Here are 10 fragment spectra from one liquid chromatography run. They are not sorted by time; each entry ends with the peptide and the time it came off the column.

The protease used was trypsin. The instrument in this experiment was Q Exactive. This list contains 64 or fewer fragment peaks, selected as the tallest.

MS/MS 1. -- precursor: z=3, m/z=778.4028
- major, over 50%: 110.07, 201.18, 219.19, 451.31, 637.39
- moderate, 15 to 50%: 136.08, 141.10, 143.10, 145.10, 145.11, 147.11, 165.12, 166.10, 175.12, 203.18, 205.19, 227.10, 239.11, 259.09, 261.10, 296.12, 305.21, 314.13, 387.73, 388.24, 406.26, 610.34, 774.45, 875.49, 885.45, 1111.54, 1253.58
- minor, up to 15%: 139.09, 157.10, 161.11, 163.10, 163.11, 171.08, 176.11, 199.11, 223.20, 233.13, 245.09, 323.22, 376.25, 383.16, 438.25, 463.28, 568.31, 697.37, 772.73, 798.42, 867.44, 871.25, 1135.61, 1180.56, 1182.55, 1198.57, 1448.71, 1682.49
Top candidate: (itraq8)-TGFSTSPESPYTHWK(itraq8)
Conf.: 99%
Peaks accounted for:
m/z 110.07: imm. H
m/z 136.08: imm. Y
m/z 199.11: PE-CO internal
m/z 227.10: PE internal
m/z 239.11: TH internal
m/z 305.21: cleaved tag
m/z 314.13: SPE internal
m/z 387.73: y3++
m/z 406.26: b1
m/z 438.25: y4++
m/z 451.31: y1
m/z 463.28: b2
m/z 568.31: y6++
m/z 610.34: b3
m/z 637.39: y2
m/z 697.37: b4
m/z 772.73: prec-NH3+++
m/z 774.45: y3
m/z 798.42: b5
m/z 867.44: b6-H2O
m/z 875.49: y4
m/z 885.45: b6
m/z 1111.54: b8
m/z 1135.61: y6
m/z 1180.56: b9-H2O
m/z 1198.57: b9
m/z 1448.71: y9
Retention time: 29.2 min

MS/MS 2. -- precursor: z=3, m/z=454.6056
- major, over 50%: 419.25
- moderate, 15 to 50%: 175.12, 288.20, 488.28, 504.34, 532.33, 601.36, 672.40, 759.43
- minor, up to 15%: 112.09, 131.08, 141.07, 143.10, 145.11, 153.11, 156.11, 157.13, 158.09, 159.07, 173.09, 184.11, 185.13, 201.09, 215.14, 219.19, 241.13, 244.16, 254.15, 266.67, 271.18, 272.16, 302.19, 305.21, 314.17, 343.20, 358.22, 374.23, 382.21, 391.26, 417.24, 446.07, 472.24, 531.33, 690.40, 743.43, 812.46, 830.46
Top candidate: (itraq8)-NLGTALAELR
Conf.: 99%
Peaks accounted for:
m/z 112.09: imm. R-NH3
m/z 131.08: GT-CO internal
m/z 141.07: GT-H2O internal
m/z 157.13: AL-CO internal
m/z 158.09: y1-NH3
m/z 159.07: GT internal
m/z 173.09: TA internal
m/z 175.12: y1
m/z 185.13: AL internal
m/z 201.09: AE internal
m/z 254.15: LGT-H2O internal
m/z 271.18: y2-NH3
m/z 272.16: LGT internal
m/z 288.20: y2
m/z 305.21: cleaved tag
m/z 314.17: LAE internal
m/z 343.20: LGTA internal
m/z 391.26: a1
m/z 417.24: y3
m/z 419.25: b1
m/z 488.28: y4
m/z 504.34: a2
m/z 532.33: b2
m/z 601.36: y5
m/z 672.40: y6
m/z 690.40: b4
m/z 743.43: b5-H2O
m/z 812.46: y8-H2O
m/z 830.46: y8
Retention time: 52.0 min

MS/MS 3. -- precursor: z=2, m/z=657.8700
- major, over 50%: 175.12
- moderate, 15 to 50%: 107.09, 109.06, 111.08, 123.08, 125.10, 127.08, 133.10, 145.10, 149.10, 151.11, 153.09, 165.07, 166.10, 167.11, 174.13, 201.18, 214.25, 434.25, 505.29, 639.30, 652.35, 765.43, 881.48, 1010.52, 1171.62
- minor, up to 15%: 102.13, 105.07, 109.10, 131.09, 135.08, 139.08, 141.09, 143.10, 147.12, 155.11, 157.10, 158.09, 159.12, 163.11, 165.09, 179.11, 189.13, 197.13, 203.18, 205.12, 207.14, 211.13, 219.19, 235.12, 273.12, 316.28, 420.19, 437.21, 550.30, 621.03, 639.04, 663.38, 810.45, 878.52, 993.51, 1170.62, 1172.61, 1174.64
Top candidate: (itraq8)-EAFLLFDR
Conf.: 99%
Peaks accounted for:
m/z 158.09: y1-NH3
m/z 175.12: y1
m/z 273.12: y2-NH3
m/z 420.19: y3-NH3
m/z 434.25: b1
m/z 437.21: y3
m/z 505.29: b2
m/z 550.30: y4
m/z 652.35: b3
m/z 663.38: y5
m/z 765.43: b4
m/z 810.45: y6
m/z 878.52: b5
m/z 881.48: y7
Retention time: 59.5 min

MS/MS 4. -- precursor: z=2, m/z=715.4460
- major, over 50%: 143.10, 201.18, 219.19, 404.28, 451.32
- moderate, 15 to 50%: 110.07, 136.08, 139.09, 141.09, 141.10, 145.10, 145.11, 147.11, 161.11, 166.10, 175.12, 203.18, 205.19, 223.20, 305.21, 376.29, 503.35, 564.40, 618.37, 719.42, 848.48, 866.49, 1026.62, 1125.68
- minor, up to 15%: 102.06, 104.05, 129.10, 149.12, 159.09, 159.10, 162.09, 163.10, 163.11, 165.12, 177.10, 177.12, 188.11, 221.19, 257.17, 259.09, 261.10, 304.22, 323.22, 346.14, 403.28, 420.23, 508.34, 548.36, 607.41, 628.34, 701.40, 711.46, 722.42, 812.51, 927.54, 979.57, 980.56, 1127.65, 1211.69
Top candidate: (itraq8)-VVDTFLK(itraq8)
Conf.: 99%
Peaks accounted for:
m/z 305.21: cleaved tag
m/z 376.29: a1
m/z 404.28: b1
m/z 451.32: y1
m/z 503.35: b2
m/z 564.40: y2
m/z 618.37: b3
m/z 701.40: b4-H2O
m/z 711.46: y3
m/z 719.42: b4
m/z 812.51: y4
m/z 848.48: b5-H2O
m/z 866.49: b5
m/z 927.54: y5
m/z 979.57: b6
m/z 1026.62: y6
Retention time: 41.8 min

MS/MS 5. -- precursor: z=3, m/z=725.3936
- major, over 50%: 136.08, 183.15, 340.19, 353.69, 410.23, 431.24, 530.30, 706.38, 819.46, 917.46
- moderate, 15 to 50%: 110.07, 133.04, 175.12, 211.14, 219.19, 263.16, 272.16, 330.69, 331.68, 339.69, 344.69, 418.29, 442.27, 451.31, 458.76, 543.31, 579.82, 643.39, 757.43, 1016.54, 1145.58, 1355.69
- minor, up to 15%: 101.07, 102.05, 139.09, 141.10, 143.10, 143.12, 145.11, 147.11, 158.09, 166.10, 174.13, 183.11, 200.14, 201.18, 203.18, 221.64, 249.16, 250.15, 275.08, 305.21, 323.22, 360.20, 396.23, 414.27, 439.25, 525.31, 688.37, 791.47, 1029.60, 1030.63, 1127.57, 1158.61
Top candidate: (itraq8)-HTYLPLEVC(cam)NIVAGQR
Conf.: 99%
Peaks accounted for:
m/z 101.07: imm. Q
m/z 102.05: imm. E
m/z 110.07: imm. H
m/z 133.04: imm. C(cam)
m/z 136.08: imm. Y
m/z 158.09: y1-NH3
m/z 175.12: y1
m/z 183.15: LP-CO internal
m/z 211.14: LP internal
m/z 221.64: b1++
m/z 263.16: b2-H2O++
m/z 272.16: b2++
m/z 275.08: C(cam)N internal
m/z 340.19: PLE internal
m/z 344.69: b3-H2O++
m/z 353.69: b3++
m/z 360.20: y3
m/z 410.23: b4++
m/z 414.27: a1
m/z 431.24: y4
m/z 439.25: PLEV internal
m/z 442.27: b1
m/z 458.76: b5++
m/z 525.31: b2-H2O
m/z 530.30: y5
m/z 543.31: b2
m/z 579.82: b7++
m/z 643.39: y6
m/z 688.37: b3-H2O
m/z 706.38: b3
m/z 757.43: y7
m/z 791.47: a4
m/z 819.46: b4
m/z 917.46: y8
m/z 1016.54: y9
m/z 1029.60: b6
m/z 1127.57: y10-H2O
m/z 1145.58: y10
m/z 1355.69: y12
Retention time: 49.7 min

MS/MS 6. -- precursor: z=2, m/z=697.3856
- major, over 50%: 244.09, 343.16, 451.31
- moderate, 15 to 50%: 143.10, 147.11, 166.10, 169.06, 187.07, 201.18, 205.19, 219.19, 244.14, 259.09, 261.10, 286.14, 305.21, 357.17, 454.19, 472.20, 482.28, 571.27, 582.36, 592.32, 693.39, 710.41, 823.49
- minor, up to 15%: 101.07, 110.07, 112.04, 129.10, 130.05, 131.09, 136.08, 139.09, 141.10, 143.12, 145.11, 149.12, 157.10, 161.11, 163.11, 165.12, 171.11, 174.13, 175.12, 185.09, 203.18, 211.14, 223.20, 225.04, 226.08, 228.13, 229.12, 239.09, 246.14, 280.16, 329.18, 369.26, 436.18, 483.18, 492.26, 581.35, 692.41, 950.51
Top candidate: (ac)-SGGLDVLQMK(itraq8)
Conf.: 99%
Peaks accounted for:
m/z 101.07: imm. Q
m/z 130.05: b1
m/z 143.12: GL-CO internal
m/z 169.06: b2-H2O
m/z 171.11: GL internal
m/z 187.07: b2
m/z 226.08: b3-H2O
m/z 228.13: GGL internal
m/z 229.12: LD internal
m/z 244.09: b3
m/z 286.14: GLD internal
m/z 329.18: a4
m/z 343.16: GGLD internal
m/z 357.17: b4
m/z 451.31: y1
m/z 454.19: b5-H2O
m/z 472.20: b5
m/z 571.27: b6
m/z 582.36: y2
m/z 692.41: y3-H2O
m/z 693.39: y3-NH3
m/z 710.41: y3
m/z 823.49: y4
Retention time: 46.0 min

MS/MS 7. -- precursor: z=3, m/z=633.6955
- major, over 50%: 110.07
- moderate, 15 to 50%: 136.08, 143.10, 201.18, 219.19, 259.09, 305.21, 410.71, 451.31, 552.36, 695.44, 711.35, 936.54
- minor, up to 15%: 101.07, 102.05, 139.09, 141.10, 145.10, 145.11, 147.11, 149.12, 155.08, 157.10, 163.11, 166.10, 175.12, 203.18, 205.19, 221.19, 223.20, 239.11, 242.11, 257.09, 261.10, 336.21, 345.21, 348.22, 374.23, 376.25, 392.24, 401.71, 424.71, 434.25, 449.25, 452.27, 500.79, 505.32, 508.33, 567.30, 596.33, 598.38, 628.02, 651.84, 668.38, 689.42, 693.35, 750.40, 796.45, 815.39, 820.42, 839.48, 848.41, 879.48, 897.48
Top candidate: (itraq8)-SLYQTIAEHTK(itraq8)
Conf.: 99%
Peaks accounted for:
m/z 101.07: imm. Q
m/z 102.05: imm. E
m/z 110.07: imm. H
m/z 136.08: imm. Y
m/z 305.21: cleaved tag
m/z 336.21: y3-H2O++
m/z 345.21: y3++
m/z 392.24: b1
m/z 451.31: y1
m/z 505.32: b2
m/z 552.36: y2
m/z 628.02: prec-NH3+++
m/z 668.38: b3
m/z 689.42: y3
m/z 796.45: b4
m/z 879.48: b5-H2O
m/z 897.48: b5
Retention time: 33.5 min

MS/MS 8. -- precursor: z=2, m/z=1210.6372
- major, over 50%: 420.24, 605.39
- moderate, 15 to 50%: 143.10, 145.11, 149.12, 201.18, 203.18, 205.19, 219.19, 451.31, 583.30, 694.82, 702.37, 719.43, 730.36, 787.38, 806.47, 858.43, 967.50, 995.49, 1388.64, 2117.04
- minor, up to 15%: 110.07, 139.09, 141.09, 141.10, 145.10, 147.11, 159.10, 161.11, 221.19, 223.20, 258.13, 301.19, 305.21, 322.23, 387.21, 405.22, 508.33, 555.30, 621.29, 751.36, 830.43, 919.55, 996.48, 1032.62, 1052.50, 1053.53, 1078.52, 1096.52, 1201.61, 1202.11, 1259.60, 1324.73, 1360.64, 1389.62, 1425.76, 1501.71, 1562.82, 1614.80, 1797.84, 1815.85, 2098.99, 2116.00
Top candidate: (itraq8)-DYFGAHTYELLSNPGK(itraq8)
Conf.: 99%
Peaks accounted for:
m/z 110.07: imm. H
m/z 305.21: cleaved tag
m/z 420.24: b1
m/z 451.31: y1
m/z 508.33: y2
m/z 555.30: a2
m/z 583.30: b2
m/z 605.39: y3
m/z 621.29: b8-H2O++
m/z 694.82: b9++
m/z 702.37: a3
m/z 719.43: y4
m/z 730.36: b3
m/z 751.36: b10++
m/z 787.38: b4
m/z 806.47: y5
m/z 830.43: a5
m/z 858.43: b5
m/z 919.55: y6
m/z 995.49: b6
m/z 1032.62: y7
m/z 1078.52: b7-H2O
m/z 1096.52: b7
m/z 1201.61: prec-H2O++
m/z 1202.11: prec-NH3++
m/z 1259.60: b8
m/z 1324.73: y9
m/z 1360.64: a9
m/z 1388.64: b9
m/z 1425.76: y10
m/z 1501.71: b10
m/z 1562.82: y11
m/z 1614.80: b11
m/z 1797.84: b13-H2O
m/z 1815.85: b13
Retention time: 42.6 min

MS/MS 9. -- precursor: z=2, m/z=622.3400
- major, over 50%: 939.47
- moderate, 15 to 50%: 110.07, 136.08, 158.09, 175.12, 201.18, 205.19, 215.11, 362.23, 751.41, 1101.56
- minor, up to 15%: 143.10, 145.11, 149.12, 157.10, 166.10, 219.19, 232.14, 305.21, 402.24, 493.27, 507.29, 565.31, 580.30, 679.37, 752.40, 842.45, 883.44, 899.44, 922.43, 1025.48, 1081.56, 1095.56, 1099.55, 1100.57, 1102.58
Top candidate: (itraq8)-GMSVYGLGR
Conf.: 99%
Peaks accounted for:
m/z 136.08: imm. Y
m/z 158.09: y1-NH3
m/z 175.12: y1
m/z 215.11: y2-NH3
m/z 232.14: y2
m/z 362.23: b1
m/z 402.24: y4
m/z 493.27: b2
m/z 565.31: y5
m/z 580.30: b3
m/z 679.37: b4
m/z 751.41: y7
Retention time: 25.1 min

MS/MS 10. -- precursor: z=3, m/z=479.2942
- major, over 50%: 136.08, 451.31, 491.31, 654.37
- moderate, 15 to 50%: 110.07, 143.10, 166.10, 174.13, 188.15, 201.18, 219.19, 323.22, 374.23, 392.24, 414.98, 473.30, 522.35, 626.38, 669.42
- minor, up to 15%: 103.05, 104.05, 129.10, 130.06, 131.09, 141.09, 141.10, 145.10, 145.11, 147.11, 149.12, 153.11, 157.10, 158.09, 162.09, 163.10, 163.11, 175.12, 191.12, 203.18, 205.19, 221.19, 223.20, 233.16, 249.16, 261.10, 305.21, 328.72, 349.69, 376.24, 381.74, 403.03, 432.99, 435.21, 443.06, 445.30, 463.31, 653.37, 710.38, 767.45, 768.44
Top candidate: (itraq8)-SVYIFAK(itraq8)
Conf.: 99%
Peaks accounted for:
m/z 136.08: imm. Y
m/z 392.24: b1
m/z 451.31: y1
m/z 463.31: a2
m/z 491.31: b2
m/z 522.35: y2
m/z 626.38: a3
m/z 654.37: b3
m/z 669.42: y3
m/z 767.45: b4
Retention time: 35.5 min